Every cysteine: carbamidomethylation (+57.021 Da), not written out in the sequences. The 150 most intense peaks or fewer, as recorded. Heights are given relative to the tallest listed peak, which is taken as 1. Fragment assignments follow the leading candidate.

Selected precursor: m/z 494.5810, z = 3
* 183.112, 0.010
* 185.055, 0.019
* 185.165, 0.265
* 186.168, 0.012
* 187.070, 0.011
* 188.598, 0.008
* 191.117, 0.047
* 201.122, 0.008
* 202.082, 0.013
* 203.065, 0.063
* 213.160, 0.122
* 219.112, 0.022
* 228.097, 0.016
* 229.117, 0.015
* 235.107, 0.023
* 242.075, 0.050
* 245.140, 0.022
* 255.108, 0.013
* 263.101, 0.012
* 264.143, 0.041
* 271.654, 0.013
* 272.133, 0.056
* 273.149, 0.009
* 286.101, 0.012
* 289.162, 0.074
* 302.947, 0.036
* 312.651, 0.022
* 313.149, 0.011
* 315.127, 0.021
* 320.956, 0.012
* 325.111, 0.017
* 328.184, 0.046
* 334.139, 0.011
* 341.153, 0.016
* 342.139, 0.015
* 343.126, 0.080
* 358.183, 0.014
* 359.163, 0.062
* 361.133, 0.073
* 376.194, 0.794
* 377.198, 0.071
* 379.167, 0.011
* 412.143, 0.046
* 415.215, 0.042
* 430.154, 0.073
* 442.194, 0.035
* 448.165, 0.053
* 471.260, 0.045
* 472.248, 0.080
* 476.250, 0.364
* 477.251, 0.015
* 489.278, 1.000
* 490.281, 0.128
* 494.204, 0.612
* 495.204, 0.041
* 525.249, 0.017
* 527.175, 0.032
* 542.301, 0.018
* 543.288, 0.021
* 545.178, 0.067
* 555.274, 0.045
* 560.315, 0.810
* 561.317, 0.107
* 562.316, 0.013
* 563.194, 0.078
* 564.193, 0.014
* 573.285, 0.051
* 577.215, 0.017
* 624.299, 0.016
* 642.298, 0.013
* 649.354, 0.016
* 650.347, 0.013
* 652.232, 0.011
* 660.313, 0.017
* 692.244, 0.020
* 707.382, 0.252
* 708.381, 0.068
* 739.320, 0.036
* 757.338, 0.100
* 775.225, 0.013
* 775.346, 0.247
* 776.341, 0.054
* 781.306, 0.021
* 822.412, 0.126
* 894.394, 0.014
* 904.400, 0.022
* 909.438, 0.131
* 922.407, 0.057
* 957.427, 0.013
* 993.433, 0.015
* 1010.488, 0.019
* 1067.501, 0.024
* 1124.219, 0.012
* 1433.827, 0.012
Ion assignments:
ion	m/z
y2	289.162
y3	376.194
y3++	188.598
y4	489.278
y4++	245.140
y5	560.315
y6	707.382
y7	822.412
y8	909.438
y9	1010.488
y10	1067.501
b2	213.160
b3	328.184
b4	415.215
b5	472.248
b6	573.285
b7	660.313
b8	775.346
b9	922.407
b10	993.433
y2-NH3	272.133
y3-H2O	358.183
y3-NH3	359.163
y4-H2O	471.260
y5-H2O	542.301
y5-NH3	543.288
y5-H2O++	271.654
y10-H2O++	525.249
b6-H2O	555.274
b7-H2O	642.298
b8-H2O	757.338
b9-H2O	904.400
a2	185.165
LS-H2O internal	183.112
DS-H2O internal	185.055
FA-CO internal	191.117
LS internal	201.122
SN internal	202.082
DS internal	203.065
FA internal	219.112
ID internal	229.117
DF-CO internal	235.107
DF internal	263.101
DFA internal	334.139
DSGT internal	361.133
a2 M+1	186.168
y3 M+1	377.198
y4 M+1	490.281
y5 M+1	561.317
y5 M+2	562.316
y6 M+1	708.381
ID: VIDSGTSDFALSNR
Probability: 0.99
Formula: C62H100N18O24 | Calculated monoisotopic mass: 1480.7158 Da | Bonds covered: 11 of 13 | Protein: Alpha-mannosidase 2x (MAN2A2, P49641) | Species: Homo sapiens | Neutral mass: 1480.721 Da

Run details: The sample was prepared from Homo sapiens. Sample details: material: cerebrospinal fluid microvesicles. Proteins were proteolysed with trypsin. Tandem mass spectra were obtained by HCD.